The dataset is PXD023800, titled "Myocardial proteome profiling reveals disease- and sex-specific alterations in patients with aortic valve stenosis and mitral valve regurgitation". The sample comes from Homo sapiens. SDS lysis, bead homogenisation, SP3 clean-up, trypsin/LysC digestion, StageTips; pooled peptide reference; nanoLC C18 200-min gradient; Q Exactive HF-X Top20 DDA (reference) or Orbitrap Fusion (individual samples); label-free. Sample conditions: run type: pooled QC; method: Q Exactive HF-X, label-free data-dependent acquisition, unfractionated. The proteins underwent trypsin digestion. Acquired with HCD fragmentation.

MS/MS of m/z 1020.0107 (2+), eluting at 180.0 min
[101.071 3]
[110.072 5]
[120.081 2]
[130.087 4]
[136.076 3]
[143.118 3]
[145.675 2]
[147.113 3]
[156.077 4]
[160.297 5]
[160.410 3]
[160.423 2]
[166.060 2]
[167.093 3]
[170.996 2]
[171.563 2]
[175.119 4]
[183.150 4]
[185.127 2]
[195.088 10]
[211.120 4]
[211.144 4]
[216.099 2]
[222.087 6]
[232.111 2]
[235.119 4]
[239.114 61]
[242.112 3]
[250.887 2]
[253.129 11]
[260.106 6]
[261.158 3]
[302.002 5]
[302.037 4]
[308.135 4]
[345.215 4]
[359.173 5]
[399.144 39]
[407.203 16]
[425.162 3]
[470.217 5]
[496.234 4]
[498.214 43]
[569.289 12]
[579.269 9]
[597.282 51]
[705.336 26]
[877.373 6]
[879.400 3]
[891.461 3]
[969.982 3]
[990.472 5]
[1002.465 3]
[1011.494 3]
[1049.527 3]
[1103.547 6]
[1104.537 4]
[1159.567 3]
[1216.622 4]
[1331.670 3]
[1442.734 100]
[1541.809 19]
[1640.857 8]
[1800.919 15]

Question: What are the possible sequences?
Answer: THC[Carbamidomethyl]VVPELIIGN[Deamidated]GYYFR - very strong, 98%

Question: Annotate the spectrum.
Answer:
175.12 y1+
705.34 y5+
877.37 y7+
990.47 y8+
1103.55 y9+
1216.62 y10+
1442.73 y12+
1541.81 y13+
1640.86 y14+
1800.92 y15+
239.11 b2+
399.14 b3+
498.21 b4+
597.28 b5+
1049.53 b9+
579.27 b5-H2O+
211.12 a2+
470.22 a4+
569.29 a5+
1011.49 precursor-NH3++
232.11 int. C[Carbamidomethyl]V-CO
260.11 int. C[Carbamidomethyl]V
359.17 int. C[Carbamidomethyl]VV
496.23 int. HC[Carbamidomethyl]VV
110.07 imm(H)
120.08 imm(F)
136.08 imm(Y)

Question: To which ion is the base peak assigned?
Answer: Ion y12+ is the peak at m/z 1442.734: the last 12 residues (PELIIGNGYYFR), charge 1+.

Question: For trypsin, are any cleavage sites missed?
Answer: No missed cleavages.